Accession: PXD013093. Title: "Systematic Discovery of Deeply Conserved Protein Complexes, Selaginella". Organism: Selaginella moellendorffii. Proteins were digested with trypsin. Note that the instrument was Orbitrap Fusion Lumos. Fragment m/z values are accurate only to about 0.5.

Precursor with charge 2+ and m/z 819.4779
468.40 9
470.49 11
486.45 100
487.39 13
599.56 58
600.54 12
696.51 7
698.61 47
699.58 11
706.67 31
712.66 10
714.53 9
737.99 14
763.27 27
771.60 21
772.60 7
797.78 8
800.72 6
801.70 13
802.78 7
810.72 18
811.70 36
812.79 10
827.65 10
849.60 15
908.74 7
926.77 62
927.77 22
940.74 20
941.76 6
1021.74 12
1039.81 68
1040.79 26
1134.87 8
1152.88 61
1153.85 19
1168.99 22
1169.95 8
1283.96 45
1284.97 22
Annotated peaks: y_4 = 486.45, y_6 = 698.61, y_7 = 811.70, y_8 = 926.77, y_10 = 1168.99, y_11 = 1283.96, y_12++ = 706.67, y_13++ = 763.27, b_4 = 470.49, b_6 = 712.66, b_7 = 827.65, b_8 = 940.74, b_10 = 1152.88, y_4-H2O = 468.40, y_8-H2O = 908.74, b_9-H2O = 1021.74, b_10-H2O = 1134.87, y_5 or b_5 = 599.56, y_9 or b_9 = 1039.81, prec-H2O++ = 810.72, y_4 isotope = 487.39, y_6 isotope = 699.58, y_7 isotope = 812.79, y_8 isotope = 927.77, b_8 isotope = 941.76, b_10 isotope = 1153.85, y_10 isotope = 1169.95, y_11 isotope = 1284.97
Matches:
- (ac)-ALKDELDIVIPTIR (prob. 99%)
Chemical formula: C74H128N18O23
Error: +0.8 ppm
Intensity explained: 84%
Bonds covered: 8 of 13
Neutral mass: 1636.941 Da